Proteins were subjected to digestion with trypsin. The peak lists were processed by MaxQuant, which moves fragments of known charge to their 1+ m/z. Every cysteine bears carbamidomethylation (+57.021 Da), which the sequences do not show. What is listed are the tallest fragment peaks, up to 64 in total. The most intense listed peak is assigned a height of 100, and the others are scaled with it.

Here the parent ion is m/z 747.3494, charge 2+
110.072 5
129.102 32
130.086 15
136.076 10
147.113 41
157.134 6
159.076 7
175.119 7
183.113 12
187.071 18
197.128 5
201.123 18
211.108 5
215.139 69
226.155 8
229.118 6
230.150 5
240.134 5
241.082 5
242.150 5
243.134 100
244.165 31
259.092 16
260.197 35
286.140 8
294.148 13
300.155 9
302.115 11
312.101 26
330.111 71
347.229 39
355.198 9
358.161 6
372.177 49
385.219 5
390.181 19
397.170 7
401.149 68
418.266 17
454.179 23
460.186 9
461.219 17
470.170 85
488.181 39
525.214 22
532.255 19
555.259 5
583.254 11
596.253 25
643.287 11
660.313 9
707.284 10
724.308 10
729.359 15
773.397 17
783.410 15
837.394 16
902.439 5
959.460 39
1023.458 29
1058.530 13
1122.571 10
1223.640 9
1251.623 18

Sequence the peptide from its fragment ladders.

Charge 2+ and m/z 747.3494 put the neutral mass of the precursor at 1492.684 Da.

y-ion ladder, read starting at the C-terminus, from H2O plus a proton (19.018):
y1 147.113: +128.095 = K
y2 294.148: +147.035 = M(+15.99)
y3 454.179: +160.031 = C(+57.02)
y4 525.214: +71.035 = A
y5 596.253: +71.039 = A
y6 724.308: +128.055 = Q
y7 837.394: +113.086 = L/I
y? 1023.458: +186.064 = a gap that may be W, or A + D, or E + G (this step gives no order)
Last y -> MH+ (whole peptide): 470.23 = a stretch that the mass alone does not identify

b-ion ladder, read starting at the N-terminus, from a single proton (1.007):
b2 243.134: +242.127 = a gap that may be E + L/I, or K + N (this step gives no order)
b3 372.177: +129.043 = E

Across the two ladders, b 372.177 to the complement of y 1023.458: 99.06 = V

Combined: [242.127]EV[186.064]LQAACM(+15.99)K. These steps give only the mass of each gap. L is written for L/I.

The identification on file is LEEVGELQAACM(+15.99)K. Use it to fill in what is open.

LE accounts for the 242.127 gap (calc. 242.127).
GE accounts for the 186.064 gap (calc. 186.064).
Calculated mass 1492.690 Da; observed 1492.684 Da.

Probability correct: 0.99
Fragment annotation:
y1+ 147.113
y2+ 294.148
y3+ 454.179
y4+ 525.214
y5+ 596.253
y6+ 724.308
y7+ 837.394
y9+ 1023.458
b2+ 243.134
b3+ 372.177
y1-H2O+ 129.102
y1-NH3+ 130.086
y2-CH4SO+ 230.150
y3-CH4SO+ 390.181
y4-CH4SO+ 461.219
y5-CH4SO+ 532.255
y6-CH4SO+ 660.313
y6-NH3+ 707.284
y7-CH4SO+ 773.397
y8-CH4SO+ 902.439
y9-CH4SO+ 959.460
y10-CH4SO+ 1058.530
a2+ 215.139
internal EVG 286.140
internal GEL 300.155
internal EEV 358.161